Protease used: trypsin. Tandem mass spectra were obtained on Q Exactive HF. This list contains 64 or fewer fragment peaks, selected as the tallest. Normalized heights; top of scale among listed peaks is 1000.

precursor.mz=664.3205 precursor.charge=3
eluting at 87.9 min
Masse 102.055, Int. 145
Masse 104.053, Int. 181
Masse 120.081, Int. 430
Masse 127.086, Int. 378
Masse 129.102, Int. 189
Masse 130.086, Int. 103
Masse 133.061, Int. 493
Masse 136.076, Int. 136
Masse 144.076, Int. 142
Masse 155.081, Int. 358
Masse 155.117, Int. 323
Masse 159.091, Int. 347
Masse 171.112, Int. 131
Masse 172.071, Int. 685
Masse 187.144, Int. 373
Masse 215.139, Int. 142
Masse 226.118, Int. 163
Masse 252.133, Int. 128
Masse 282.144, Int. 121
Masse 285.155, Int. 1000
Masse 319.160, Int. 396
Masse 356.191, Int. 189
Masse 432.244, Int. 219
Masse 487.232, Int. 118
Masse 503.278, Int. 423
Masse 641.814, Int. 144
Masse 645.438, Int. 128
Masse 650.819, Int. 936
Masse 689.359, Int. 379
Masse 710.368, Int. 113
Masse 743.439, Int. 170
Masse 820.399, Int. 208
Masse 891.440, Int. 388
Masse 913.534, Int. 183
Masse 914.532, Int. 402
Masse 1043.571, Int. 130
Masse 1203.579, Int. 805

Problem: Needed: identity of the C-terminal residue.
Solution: K = lysine.

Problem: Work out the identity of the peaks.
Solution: 319.160 (y3), 432.244 (y4), 503.278 (y5), 689.359 (y6), 820.399 (y7), 891.440 (y8), 1203.579 (y11), 650.819 (y12^2+), 172.071 (b2), 285.155 (b3), 356.191 (b4), 129.102 (y1-H2O), 130.086 (y1-NH3), 641.814 (y12-H2O^2+), 144.076 (a2), 127.086 (internal GP-CO), 155.081 (internal GP), 171.112 (internal GI), 252.133 (internal GPP), 282.144 (internal PPS), 104.053 (Imm-M), 120.081 (Imm-F), 159.091 (Imm-W)

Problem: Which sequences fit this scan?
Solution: NGIAFMGPPSQAMWALGDK
Certainty: 99%
Close rivals: none

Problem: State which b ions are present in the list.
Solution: b2, b3 and b4.

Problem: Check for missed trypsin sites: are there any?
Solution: There are none.